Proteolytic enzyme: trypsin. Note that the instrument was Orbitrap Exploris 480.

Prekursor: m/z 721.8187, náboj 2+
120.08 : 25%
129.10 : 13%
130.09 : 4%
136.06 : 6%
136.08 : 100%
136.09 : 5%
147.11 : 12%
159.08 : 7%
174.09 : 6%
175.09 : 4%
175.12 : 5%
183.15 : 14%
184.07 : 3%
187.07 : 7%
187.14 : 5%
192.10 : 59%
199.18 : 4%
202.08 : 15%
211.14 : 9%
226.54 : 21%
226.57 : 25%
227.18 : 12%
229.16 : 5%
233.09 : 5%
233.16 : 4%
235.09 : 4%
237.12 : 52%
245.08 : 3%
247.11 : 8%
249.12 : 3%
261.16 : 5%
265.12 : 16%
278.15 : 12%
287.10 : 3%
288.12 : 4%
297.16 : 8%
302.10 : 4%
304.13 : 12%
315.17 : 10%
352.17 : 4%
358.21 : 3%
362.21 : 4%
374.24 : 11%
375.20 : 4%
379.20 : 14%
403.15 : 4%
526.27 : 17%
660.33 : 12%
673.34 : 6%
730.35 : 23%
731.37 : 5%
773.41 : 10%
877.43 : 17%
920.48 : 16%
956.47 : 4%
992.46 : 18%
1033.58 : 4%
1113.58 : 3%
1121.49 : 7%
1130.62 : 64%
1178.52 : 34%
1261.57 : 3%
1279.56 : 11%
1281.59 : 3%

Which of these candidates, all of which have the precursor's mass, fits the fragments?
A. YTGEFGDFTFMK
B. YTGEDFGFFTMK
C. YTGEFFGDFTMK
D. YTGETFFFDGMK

Answer B: YTGEDFGFFTMK.

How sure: 99%
Fragment assignments:
ion	m/z
Imm-F	120.08
y1-H2O	129.10
y1-NH3	130.09
Imm-Y	136.08
y1	147.11
int(TG)	159.08
int(GE)	187.07
a2	237.12
b2-H2O	247.11
int(FT)	249.12
b2	265.12
y2	278.15
int(TGE)	288.12
b3-H2O	304.13
int(FGF)	352.17
y3	379.20
y4	526.27
y5	673.34
y6	730.35
y7	877.43
y8	992.46
y9	1121.49
y10	1178.52
y11-H2O	1261.57
y11	1279.56